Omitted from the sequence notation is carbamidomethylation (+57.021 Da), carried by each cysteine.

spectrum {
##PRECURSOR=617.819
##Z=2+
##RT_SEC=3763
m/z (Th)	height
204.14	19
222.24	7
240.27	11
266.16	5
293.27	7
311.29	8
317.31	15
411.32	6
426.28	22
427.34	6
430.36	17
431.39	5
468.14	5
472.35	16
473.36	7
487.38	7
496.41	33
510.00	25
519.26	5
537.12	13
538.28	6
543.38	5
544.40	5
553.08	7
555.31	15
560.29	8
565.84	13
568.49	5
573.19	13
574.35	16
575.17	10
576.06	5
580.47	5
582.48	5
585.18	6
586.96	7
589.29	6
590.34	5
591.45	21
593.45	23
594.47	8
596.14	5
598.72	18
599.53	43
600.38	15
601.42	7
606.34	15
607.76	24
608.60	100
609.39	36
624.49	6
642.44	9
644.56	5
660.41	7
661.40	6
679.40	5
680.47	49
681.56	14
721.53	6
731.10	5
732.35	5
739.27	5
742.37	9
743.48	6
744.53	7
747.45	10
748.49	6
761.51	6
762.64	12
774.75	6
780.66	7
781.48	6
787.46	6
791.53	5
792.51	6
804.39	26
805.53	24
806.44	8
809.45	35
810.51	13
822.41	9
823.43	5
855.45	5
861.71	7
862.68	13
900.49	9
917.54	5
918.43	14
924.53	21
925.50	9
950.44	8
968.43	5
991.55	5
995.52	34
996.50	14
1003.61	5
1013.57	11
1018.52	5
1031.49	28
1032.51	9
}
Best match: (-17.03)-QKADESYLIGK
Probability correct: 0.99
Modified residues: cyclisation to pyroglutamate on the N-terminus; Elemental formula: C55H87N13O19; Theoretical neutral mass: 1233.6241 Da; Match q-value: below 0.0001; Observed mass: 1233.623 Da; Residues the ladder does not order: Q1-K2, G10-K11
Fragment ions: y2 (204.14), y3 (317.31), y4 (430.36), y5 (593.45), y6 (680.47), y7 (809.45), y8 (924.53), y9 (995.52), b2 (240.27), b3 (311.29), b4 (426.28), b5 (555.31), b6 (642.44), b8 (918.43), b9 (1031.49), y7-18 (791.53), y7-17 (792.51), b2-18 (222.24), b3-18 (293.27), b7-18 (787.46), b8-18 (900.49), b9-18 (1013.57), a9 (1003.61), p-18^2 (608.60), b4 iso1 (427.34), y4 iso1 (431.39), y5 iso1 (594.47), y6 iso1 (681.56), y7 iso1 (810.51), y8 iso1 (925.50), y9 iso1 (996.50), b9 iso1 (1032.51)

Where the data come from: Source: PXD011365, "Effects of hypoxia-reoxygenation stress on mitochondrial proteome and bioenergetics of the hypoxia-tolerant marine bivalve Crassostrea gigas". Organism of origin: Magallana gigas. Gill mitochondria isolated; total proteins separated by 1D PAGE and in-gel trypsin digested (LTQ Orbitrap Classic), or phosphoproteins enriched with Pro-Q Diamond, short 1D PAGE cleanup, in-gel digestion, StageTips; C18 nanoLC, data-dependent CID MS/MS on LTQ Orbitrap Velos. Sample conditions: material: gill mitochondria; extract: phosphoprotein-enriched mitochondrial proteins. The digest was prepared with trypsin. Fragmentation: CID. Fragments were measured at unit resolution, so match them within 0.5 m/z.